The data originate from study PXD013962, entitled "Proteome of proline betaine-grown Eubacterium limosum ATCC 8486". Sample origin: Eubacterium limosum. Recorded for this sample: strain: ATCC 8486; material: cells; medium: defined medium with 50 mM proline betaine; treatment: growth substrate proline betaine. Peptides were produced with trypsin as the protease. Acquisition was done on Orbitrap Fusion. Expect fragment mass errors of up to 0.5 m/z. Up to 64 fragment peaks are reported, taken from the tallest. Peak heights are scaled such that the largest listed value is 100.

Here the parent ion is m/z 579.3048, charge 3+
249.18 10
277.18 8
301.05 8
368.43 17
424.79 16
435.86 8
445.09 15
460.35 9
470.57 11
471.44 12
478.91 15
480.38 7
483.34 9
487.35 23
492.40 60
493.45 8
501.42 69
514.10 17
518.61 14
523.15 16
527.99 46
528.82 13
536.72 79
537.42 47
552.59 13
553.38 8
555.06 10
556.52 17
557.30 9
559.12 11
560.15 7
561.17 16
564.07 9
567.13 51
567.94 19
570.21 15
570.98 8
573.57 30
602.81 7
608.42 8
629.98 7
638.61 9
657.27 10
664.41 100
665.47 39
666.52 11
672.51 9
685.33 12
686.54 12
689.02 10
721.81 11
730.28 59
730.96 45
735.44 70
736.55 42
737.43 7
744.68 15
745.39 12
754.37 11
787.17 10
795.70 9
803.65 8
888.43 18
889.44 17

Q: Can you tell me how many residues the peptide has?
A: 16 residues in total.

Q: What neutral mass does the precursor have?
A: 1734.893 Da = 3 × (m/z − 1.00728).

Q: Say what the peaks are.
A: 460.35 (y4), 664.41 (y6 +GF), 735.44 (y7 +A), 368.43 (y7^2), 424.79 (y8^2 +L), 730.28 (y14^2), 277.18 (b2 +YL), 672.51 (b6), 888.43 (b8 +DT), 501.42 (b9^2 +L), 536.72 (b10^2 +A), 795.70 (b15^2), 492.40 (b9-H2O^2), 527.99 (b10-H2O^2), 629.98 (b12-H2O^2), 249.18 (a2), 787.17 (y15^2 or b7), 573.57 (prec-H2O^3), 665.47 (y6 M+1), 736.55 (y7 M+1)

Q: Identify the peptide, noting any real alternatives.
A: YLSGHNDTLAGFLVTK
Match confidence: near certain, 99%

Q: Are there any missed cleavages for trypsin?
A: Count: 0.